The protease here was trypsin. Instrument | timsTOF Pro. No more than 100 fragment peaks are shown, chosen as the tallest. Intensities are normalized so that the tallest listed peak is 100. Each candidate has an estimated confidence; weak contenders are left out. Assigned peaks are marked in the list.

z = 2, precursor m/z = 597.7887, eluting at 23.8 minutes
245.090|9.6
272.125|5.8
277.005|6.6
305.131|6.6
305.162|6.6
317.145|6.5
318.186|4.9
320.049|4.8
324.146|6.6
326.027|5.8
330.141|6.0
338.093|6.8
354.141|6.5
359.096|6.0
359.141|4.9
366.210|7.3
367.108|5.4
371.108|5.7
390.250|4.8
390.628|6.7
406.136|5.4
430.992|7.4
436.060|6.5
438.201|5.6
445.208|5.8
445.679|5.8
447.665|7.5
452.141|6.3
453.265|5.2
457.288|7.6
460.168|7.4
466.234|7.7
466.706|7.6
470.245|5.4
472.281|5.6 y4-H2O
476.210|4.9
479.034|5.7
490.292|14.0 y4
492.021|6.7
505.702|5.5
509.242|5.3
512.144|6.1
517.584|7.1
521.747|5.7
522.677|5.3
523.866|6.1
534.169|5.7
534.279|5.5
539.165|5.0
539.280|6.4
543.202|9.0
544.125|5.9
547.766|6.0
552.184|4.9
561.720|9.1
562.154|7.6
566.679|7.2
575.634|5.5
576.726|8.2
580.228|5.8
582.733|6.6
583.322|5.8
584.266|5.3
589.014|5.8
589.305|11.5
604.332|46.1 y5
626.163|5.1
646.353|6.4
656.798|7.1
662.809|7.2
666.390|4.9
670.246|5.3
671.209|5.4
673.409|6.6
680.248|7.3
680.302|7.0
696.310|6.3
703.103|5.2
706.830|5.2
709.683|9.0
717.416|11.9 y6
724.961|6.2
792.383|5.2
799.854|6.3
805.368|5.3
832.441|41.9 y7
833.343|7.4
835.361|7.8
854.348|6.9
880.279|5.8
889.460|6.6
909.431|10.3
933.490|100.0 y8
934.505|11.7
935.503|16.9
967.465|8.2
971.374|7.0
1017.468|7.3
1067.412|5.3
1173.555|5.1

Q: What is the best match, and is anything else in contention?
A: TC[Carbamidomethyl]TDINTLTR
Probability correct: 99%

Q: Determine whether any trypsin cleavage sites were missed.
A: Missed sites: 0.

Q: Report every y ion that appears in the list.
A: y4, y5, y6, y7 and y8.

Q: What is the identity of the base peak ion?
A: The peak at m/z 933.490 is the ion y8, which here means the last 8 residues (TDINTLTR), charge 1+.

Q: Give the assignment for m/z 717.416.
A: Identity of m/z 717.416: y6 - the last 6 residues (INTLTR), charge 1+.